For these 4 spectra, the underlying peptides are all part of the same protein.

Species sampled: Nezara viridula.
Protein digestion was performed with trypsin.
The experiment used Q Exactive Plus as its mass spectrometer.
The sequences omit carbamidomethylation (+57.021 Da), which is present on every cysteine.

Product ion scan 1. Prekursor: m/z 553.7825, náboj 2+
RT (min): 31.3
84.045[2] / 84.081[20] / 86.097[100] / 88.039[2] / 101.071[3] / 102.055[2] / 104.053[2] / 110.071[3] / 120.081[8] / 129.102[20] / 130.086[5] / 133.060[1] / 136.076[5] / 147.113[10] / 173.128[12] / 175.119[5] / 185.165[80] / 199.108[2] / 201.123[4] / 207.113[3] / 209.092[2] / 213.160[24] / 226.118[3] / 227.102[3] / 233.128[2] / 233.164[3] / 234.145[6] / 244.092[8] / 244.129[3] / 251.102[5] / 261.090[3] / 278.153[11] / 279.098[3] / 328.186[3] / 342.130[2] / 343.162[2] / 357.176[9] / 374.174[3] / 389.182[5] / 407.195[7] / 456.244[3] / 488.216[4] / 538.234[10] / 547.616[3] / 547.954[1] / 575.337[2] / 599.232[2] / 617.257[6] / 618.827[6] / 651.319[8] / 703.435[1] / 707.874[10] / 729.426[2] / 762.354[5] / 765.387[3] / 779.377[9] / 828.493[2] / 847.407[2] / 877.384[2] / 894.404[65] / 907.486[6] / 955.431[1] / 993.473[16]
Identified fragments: 84.045: E-H2O immonium | 84.081: K-NH3 immonium | 86.097: L/I immonium | 88.039: D immonium | 101.071: Q immonium | 102.055: E immonium | 104.053: M immonium | 129.102: y1-H2O | 130.086: y1-NH3 | 147.113: y1 | 185.165: a2 | 213.160: b2 | 244.092: int. DQ | 261.090: int. ME | 278.153: y2 | 328.186: b3 | 343.162: int. VDQ | 357.176: int. DQL | 374.174: int. LME | 389.182: y3-H2O | 407.195: y3 | 456.244: b4 | 488.216: int. DQLM | 538.234: y4 | 651.319: y5 | 762.354: y6-NH3 | 779.377: y6 | 877.384: y7-NH3 | 894.404: y7 | 993.473: y8
Candidates:
* IVDQLMEMK, probability 99%

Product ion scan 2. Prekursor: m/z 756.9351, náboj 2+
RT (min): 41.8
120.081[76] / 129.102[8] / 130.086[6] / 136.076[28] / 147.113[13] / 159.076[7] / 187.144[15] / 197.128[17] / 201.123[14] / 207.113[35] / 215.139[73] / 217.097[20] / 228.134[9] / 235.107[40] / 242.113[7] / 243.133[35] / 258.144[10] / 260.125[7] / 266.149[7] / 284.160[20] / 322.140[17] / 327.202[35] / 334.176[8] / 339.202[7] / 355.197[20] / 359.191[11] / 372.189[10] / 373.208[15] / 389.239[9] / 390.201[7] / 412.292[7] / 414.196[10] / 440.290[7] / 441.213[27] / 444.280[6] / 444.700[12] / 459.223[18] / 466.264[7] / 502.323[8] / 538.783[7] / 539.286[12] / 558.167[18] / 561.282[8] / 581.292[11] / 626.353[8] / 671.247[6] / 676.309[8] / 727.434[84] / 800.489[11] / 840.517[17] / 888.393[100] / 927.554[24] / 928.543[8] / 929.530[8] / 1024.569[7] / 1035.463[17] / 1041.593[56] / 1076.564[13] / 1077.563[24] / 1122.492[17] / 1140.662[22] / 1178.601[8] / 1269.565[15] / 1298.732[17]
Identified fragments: 129.102: y1-H2O | 130.086: y1-NH3 | 147.113: y1 | 187.144: a2 | 197.128: b2-H2O | 215.139: b2 | 242.113: int. TSA-H2O | 258.144: y2-H2O | 260.125: int. TSA | 284.160: b3-H2O | 339.202: int. LPQ | 355.197: b4-H2O | 359.191: int. TSAV | 372.189: int. SAVN | 373.208: b4 | 389.239: y3 | 502.323: y4 | 727.434: y6 | 840.517: y7 | 927.554: y8 | 1024.569: y9-NH3 | 1041.593: y9 | 1140.662: y10 | 1298.732: y12
Candidates:
* LTSAVNSLPQLLEK, probability 99%
Probable co-eluting peptide: EIFSFPDDDDIAK, 2+, precursor 756.35. Ions: 243.133: b2 | 390.201: b3 | 888.393: y8 | 1035.463: y9 | 1122.492: y10 | 1269.565: y11

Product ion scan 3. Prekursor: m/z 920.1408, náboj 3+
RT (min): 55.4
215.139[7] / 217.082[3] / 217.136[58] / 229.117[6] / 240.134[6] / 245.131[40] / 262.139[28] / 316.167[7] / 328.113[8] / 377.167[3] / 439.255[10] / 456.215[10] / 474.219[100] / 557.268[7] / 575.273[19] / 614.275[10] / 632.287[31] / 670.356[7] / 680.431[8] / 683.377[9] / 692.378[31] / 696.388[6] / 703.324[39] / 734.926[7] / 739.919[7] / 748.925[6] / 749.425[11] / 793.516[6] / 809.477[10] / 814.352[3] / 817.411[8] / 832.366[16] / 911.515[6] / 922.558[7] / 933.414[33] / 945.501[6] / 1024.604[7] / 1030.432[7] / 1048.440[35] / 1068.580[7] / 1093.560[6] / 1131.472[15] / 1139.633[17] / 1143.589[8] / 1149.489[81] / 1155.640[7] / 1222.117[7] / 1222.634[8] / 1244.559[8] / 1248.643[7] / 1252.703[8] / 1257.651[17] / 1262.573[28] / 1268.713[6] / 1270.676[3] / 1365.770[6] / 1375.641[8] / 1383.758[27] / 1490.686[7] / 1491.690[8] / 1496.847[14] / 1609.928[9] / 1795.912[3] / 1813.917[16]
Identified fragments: 215.139: int. TL | 217.082: int. TD | 217.136: a2 | 229.117: int. LD | 245.131: b2 | 262.139: y2 | 316.167: b3 | 328.113: int. PDD | 377.167: y3 | 439.255: int. PLLD | 456.215: y4-H2O | 474.219: y4 | 557.268: b6-H2O | 575.273: y5 | 614.275: y6-H2O | 632.287: y6 | 670.356: b7-H2O | 683.377: b13-H2O++ | 692.378: b13++ | 703.324: y7 | 739.919: b14-H2O++ | 748.925: b14++ | 814.352: y8-H2O | 817.411: b8 | 832.366: y8 | 933.414: y9 | 945.501: b9 | 1030.432: y10-H2O | 1048.440: y10 | 1131.472: y11-H2O | 1149.489: y11 | 1155.640: b11 | 1222.117: y23++ | 1244.559: y12-H2O | 1248.643: y24-H2O++ | 1257.651: y24++ | 1262.573: y12 | 1268.713: b12 | 1375.641: y13 | 1383.758: b13 | 1490.686: y14 | 1491.690: y14 iso1 | 1496.847: b14 | 1609.928: b15 | 1795.912: y17-H2O | 1813.917: y17
Candidates:
* IMAGTTLEKPLLDILTDTEAGTPDDK, probability 99%

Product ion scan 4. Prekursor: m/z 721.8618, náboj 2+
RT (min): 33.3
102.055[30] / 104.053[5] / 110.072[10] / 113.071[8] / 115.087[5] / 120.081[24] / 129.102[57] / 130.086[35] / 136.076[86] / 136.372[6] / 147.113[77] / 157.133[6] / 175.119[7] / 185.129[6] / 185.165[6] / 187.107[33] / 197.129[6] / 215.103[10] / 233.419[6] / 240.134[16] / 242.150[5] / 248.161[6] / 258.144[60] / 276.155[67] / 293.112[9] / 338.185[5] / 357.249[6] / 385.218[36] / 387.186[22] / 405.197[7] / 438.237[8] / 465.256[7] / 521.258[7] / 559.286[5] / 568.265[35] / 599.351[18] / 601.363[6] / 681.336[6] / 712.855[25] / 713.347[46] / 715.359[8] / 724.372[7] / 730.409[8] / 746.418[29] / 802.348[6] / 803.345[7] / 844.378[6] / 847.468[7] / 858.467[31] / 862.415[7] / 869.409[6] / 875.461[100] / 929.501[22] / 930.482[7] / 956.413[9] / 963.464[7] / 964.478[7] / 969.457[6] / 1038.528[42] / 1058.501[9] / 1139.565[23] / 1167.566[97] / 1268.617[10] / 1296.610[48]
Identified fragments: 102.055: E immonium | 120.081: F immonium | 129.102: y1-H2O | 130.086: y1-NH3 | 136.076: Y immonium | 147.113: y1 | 258.144: y2-H2O | 276.155: y2 | 293.112: int. EY | 385.218: b3 | 387.186: y3-H2O | 405.197: y3 | 438.237: b7++ | 568.265: y4 | 599.351: b5 | 712.855: prec-H2O++ | 713.347: prec-NH3++ | 746.418: b6 | 844.378: y6 | 847.468: a7 | 875.461: b7 | 1038.528: b8 | 1058.501: y8 | 1139.565: a9 | 1167.566: b9 | 1268.617: a10 | 1296.610: b10
Candidates:
* RLDTLFEYEEK, probability 99%

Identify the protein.
Protein sly1 homolog (NEZAVI_LOCUS15870, A0A9P0HSJ0).

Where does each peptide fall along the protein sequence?
LTSAVNSLPQLLEK (367-380), RLDTLFEYEEK (402-412), IMAGTTLEKPLLDILTDTEAGTPDDK (413-438), IVDQLMEMK (534-542).

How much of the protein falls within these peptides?
Covered: 60 of 629 residues = 10%.